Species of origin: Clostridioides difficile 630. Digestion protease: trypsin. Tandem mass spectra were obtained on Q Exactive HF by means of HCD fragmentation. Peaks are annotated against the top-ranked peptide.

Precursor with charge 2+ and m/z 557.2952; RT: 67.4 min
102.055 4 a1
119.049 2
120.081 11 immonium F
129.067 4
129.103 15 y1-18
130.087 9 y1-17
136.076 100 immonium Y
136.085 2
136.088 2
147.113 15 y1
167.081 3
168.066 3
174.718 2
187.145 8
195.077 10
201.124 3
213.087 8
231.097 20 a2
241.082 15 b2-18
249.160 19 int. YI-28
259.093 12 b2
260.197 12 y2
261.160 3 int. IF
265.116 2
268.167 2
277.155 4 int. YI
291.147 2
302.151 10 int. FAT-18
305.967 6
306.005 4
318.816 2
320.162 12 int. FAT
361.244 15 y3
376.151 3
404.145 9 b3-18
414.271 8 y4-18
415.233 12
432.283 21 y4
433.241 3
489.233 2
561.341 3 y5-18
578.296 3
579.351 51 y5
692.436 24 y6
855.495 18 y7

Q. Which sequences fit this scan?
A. EEYIFATIK
How sure: very strong